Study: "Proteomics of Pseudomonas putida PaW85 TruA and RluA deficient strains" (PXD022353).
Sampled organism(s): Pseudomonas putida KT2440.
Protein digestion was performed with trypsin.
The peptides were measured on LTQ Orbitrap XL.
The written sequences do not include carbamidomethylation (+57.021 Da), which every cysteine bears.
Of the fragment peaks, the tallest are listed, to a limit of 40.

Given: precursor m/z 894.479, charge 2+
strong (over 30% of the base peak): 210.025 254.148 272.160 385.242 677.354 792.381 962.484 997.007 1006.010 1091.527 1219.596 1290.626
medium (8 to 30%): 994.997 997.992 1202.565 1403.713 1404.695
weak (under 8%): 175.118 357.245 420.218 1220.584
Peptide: GTLLLAEEGINGTVSGTR
Est. probability: 0.60
Alternative assignments: GTLLIAEEGINGTVSGTR, probability 0.25
Assigned peaks, taking the likeliest candidate:
1290.626,y13
254.148,b3-H2O
677.354,y7
385.242,b4
272.160,b3
1219.596,y12
1403.713,y14
1202.565,y12-NH3
420.218,y4
175.118,y1